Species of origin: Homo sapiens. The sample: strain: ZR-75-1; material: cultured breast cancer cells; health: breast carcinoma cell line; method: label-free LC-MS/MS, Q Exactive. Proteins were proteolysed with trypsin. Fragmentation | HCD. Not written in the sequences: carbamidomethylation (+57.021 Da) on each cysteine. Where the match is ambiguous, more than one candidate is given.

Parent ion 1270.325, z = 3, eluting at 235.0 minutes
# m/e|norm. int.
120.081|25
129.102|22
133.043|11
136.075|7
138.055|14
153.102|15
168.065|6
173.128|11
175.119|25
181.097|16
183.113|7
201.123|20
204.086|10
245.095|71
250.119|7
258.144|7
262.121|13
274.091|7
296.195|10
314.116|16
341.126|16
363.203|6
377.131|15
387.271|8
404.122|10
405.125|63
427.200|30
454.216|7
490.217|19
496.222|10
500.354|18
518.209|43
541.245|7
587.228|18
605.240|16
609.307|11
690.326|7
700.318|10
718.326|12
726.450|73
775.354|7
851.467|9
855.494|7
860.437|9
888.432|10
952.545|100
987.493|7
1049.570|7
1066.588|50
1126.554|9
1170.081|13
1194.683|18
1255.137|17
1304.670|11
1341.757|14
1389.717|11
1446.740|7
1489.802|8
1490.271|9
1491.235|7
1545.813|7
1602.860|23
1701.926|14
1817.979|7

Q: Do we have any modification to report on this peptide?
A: Yes, it bears oxidation on M5.

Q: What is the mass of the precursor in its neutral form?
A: The calculation (m/z − 1.00728) × 3 returns 3807.953 Da.

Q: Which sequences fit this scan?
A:
* ISIPM[+15.9949]CLSLGLVGLSFCGADVGGFFKNPEPELLVR (prob. 0.99)

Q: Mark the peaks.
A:
952.545: y8
726.450: y6
245.095: internal-PM[+15.9949]
405.125: internal-PM[+15.9949]C
1066.588: y9
518.209: internal-IPM[+15.9949]C
175.119: y1
120.081: immonium F
1602.860: y14
201.123: b2
500.354: y4
1194.683: y10
1255.137: y23^2
605.240: internal-PM[+15.9949]CLS
1341.757: y11
1701.926: y15
262.121: internal-GGF
1170.081: y21^2
718.326: b6
1389.717: y26^2
173.128: a2
1304.670: y24^2
133.043: immonium C(cam)
404.122: internal-CGAD
700.318: b6-H2O
296.195: b3-H2O
851.467: y15^2
1126.554: y20^2
387.271: y3
1049.570: y9-NH3
855.494: y7
690.326: a6
258.144: internal-SLG
183.113: b2-H2O

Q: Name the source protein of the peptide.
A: Neutral alpha-glucosidase AB (GANAB, Q14697), residues 628 to 662.